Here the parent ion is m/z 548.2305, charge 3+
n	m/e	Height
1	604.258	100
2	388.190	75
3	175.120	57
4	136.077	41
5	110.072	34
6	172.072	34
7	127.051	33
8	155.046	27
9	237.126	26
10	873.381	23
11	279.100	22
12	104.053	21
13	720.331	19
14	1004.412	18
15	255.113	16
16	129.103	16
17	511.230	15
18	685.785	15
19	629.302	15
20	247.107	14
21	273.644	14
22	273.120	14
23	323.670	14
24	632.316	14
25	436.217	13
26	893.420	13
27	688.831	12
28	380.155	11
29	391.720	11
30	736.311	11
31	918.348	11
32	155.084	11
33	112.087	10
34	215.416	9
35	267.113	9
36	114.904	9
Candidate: GNTYDAMDEAERDR [firm]
Modified residues: none
Theoretical neutral mass: 1641.6689 Da
Mass error: +0.5 ppm
Matched intensity: 65%
Backbone bonds with an ion: 7 of 13
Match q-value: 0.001
Protein: DNA gyrase subunit B (gyrB, D4GZ01)
Location: 545-558
Protein's organism: Haloferax volcanii
Interpreted peaks:
  175.120 y1
  323.670 y5^2
  388.190 y6^2
  511.230 y8^2
  604.258 y10^2
  685.785 y11^2
  736.311 y12^2
  172.072 b2
  273.120 b3
  629.302 y5-NH3
  873.381 y7-NH3
  1004.412 y8-NH3
  155.046 b2-NH3
  255.113 b3-H2O
  279.100 int YD
  104.053 immonium M
  112.087 immonium R-NH3
  136.077 immonium Y

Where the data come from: The sample was obtained from Haloferax volcanii. Sample details: material: cytoplasmic extract, nickel affinity eluate; extract: His6-tag co-affinity isolation, tryptic digest. For digestion, trypsin was used. Acquisition details: instrument LTQ Orbitrap Velos, fragmentation HCD.